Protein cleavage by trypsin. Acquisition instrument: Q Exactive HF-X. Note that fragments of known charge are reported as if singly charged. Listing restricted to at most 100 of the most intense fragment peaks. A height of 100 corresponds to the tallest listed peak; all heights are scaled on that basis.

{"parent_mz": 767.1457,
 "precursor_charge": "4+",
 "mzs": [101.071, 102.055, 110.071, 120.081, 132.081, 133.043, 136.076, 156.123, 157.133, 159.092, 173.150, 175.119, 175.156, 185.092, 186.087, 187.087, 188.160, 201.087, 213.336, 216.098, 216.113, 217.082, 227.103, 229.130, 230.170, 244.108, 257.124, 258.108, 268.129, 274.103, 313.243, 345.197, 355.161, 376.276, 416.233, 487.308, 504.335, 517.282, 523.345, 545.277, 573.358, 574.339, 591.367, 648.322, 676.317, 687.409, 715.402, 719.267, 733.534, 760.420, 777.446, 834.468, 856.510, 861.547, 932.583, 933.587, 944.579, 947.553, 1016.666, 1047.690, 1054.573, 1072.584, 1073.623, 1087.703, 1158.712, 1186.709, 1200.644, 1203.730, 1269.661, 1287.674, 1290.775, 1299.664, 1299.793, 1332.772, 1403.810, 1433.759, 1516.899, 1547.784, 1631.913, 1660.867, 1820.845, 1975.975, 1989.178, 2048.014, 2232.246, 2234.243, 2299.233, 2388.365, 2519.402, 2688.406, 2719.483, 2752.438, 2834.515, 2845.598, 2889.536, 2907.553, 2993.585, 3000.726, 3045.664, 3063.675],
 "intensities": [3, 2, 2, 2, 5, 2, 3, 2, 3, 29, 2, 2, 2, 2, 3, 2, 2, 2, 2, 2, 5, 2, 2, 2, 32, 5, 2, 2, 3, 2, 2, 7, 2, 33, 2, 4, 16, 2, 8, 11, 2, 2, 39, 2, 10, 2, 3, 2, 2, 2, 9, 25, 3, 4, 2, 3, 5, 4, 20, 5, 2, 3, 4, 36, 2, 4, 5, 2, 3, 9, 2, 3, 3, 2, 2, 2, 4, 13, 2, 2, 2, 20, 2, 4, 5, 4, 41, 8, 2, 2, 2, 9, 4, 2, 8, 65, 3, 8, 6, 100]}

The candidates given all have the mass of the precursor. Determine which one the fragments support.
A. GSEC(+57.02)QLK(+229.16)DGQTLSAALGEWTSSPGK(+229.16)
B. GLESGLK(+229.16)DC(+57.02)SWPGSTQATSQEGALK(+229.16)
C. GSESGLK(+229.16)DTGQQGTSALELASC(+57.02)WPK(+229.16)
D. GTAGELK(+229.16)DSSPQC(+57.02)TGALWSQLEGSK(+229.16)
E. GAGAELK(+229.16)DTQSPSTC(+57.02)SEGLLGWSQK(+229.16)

E
Count of matched b and y ions: 2 for A, 1 for B, 3 for C, 1 for D and 12 for E.

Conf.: 99%
Peak labels:
- 591.367: y3
- 376.276: y1
- 230.170: tag ion
- 159.092: imm(W)
- 834.468: y5
- 1975.975: y16-H2O
- 504.335: y2
- 1287.674: b11
- 777.446: y4
- 1200.644: b10
- 947.553: y6
- 487.308: y2-NH3
- 856.510: b7
- 1072.584: b9
- 1269.661: b11-H2O
- 101.071: a2
- 186.087: b3
- 274.103: internal SEG
- 133.043: imm(C(cam))
- 760.420: y4-NH3
- 102.055: imm(E)
- 574.339: y3-NH3
- 573.358: y3-H2O
- 1054.573: b9-H2O
- 257.124: b4
- 258.108: internal GAE
- 229.130: a4